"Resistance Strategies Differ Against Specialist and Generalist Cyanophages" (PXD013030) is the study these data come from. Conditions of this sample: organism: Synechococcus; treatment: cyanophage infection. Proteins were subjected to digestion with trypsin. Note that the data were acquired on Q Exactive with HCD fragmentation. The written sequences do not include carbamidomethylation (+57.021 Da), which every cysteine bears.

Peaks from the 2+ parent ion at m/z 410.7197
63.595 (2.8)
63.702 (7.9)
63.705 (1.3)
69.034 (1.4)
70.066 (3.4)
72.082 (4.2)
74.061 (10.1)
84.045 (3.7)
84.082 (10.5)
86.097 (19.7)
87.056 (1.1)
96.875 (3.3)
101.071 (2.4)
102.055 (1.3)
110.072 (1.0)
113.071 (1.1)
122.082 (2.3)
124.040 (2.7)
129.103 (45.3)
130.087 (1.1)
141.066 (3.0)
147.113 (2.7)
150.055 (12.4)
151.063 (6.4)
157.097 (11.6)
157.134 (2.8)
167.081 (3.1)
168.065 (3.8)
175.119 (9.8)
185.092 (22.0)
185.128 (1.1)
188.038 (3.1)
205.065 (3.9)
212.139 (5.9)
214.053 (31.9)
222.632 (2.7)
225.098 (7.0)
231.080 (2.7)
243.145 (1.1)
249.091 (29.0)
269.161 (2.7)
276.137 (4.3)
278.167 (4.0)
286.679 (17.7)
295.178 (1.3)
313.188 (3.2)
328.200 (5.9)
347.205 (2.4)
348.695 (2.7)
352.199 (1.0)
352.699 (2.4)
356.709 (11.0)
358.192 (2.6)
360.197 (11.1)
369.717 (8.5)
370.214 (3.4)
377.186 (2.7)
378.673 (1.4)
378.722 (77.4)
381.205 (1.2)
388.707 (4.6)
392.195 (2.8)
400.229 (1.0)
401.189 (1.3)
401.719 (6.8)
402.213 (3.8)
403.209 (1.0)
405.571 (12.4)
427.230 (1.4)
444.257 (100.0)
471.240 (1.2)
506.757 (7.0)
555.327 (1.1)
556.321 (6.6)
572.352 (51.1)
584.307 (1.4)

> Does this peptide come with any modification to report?
Yes. Mods: oxidation on M2.

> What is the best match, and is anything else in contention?
TM(+15.99)KPTAR (0.90)

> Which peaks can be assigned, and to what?
175.119 = y1, 347.205 = y3, 444.257 = y4, 222.632 = y4 2+, 572.352 = y5, 286.679 = y5 2+, 360.197 = y6 2+, 249.091 = b2, 377.186 = b3, 427.230 = y4-NH3, 555.327 = y5-NH3, 278.167 = y5-NH3 2+, 328.200 = y6-CH4SO 2+, 185.092 = b2-CH4SO, 231.080 = b2-H2O, 313.188 = b3-CH4SO, 74.061 = a1, 378.722 = parent-CH4SO 2+, 401.719 = parent-H2O 2+, 70.066 = imm. P, 84.082 = imm. K-NH3

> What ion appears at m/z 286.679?
m/z 286.679 corresponds to y5 2+, i.e. the last 5 residues (KPTAR), charge 2+.

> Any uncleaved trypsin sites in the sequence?
No, none.

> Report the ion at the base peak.
m/z 444.257 represents y4, namely the last 4 residues (PTAR), charge 1+.